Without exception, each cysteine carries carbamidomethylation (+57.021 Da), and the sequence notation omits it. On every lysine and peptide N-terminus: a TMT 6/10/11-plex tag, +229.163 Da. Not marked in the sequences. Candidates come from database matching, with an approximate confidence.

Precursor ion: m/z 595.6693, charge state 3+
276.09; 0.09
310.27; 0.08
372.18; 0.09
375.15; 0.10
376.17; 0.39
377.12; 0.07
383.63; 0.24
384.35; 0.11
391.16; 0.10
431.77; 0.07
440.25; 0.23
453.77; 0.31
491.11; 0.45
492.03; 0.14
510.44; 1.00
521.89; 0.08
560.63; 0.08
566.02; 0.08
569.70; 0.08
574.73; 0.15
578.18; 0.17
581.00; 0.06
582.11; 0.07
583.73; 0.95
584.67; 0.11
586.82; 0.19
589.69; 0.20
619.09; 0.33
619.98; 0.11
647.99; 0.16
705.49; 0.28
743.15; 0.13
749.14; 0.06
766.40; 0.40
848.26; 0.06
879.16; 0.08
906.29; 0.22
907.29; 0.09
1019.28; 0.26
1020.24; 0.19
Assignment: ATNNLYIFQDK (firm)
Explained intensity: 85%
Bonds covered: 7 of 10
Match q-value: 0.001
Neutral mass: 1783.986 Da
Termini: one end was not made by the enzyme
Order taken from the database: A1-N4
Identified fragments: 376.17 [y1], 491.11 [y2], 619.09 [y3], 310.27 [y3++], 766.40 [y4], 383.63 [y4++], 879.16 [y5], 440.25 [y5++], 521.89 [y6++], 578.18 [y7++], 743.15 [b5], 372.18 [b5++], 906.29 [b6], 453.77 [b6++], 1019.28 [b7], 510.44 [b7++], 583.73 [b8++], 647.99 [b9++], 705.49 [b10++], 749.14 [y4-NH3], 574.73 [b8-H2O++], 589.69 [p-H2O+++], 377.12 [y1 isotope], 492.03 [y2 isotope], 619.98 [y3 isotope], 907.29 [b6 isotope], 1020.24 [b7 isotope]

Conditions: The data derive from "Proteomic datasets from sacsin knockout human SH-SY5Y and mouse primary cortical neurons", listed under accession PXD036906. Species of origin: Mus musculus. The peptides come from proteins digested with trypsin. Precursor fragmentation: CID. Low-resolution MS/MS; allow 0.5 m/z on fragment masses.